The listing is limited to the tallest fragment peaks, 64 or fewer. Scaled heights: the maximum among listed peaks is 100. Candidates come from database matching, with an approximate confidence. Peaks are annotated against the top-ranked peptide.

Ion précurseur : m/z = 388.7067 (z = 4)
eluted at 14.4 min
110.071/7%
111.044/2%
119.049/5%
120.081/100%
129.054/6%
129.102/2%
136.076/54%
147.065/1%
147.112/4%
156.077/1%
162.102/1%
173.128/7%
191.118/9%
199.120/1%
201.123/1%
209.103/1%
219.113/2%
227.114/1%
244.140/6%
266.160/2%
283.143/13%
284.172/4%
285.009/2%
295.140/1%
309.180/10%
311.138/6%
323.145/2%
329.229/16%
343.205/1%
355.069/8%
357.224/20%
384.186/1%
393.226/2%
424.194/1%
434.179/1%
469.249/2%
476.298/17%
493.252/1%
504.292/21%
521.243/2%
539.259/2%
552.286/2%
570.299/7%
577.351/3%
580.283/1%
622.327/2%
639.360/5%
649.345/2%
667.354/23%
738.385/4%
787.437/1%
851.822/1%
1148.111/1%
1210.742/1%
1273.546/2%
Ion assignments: 147.112 y1, 284.172 y2, 469.249 y4, 570.299 y5, 738.385 y7, 244.140 b2, 357.224 b3, 504.292 b4, 667.354 b5, 129.102 y1-H2O, 266.160 y2-H2O, 552.286 y5-H2O, 227.114 b2-NH3, 649.345 b5-H2O, 329.229 a3, 476.298 a4, 639.360 a5, 173.128 SI-CO internal, 191.118 FA-CO internal, 201.123 SI internal, 209.103 AH internal, 219.113 FA internal, 283.143 FY-CO internal, 311.138 FY internal, 323.145 NAH internal, 384.186 APTN internal, 424.194 TNAH internal, 521.243 PTNAH internal, 110.071 immonium H, 120.081 immonium F, 136.076 immonium Y
Suggested sequence: RSIFYFAPTNAHK
Estimated confidence: near certain
Competing matches: none
Modified residues: none
Monoisotopic mass: 1550.7994 Da
Mass error: -1.1 ppm
Measured neutral mass: 1550.798 Da
Order not shown by the fragments: R1-S2, A7-P8, N10-A11

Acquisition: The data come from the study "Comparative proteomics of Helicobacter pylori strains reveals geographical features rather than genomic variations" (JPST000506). Recorded for this sample: organism: Helicobacter pylori. Proteolysis was carried out with trypsin.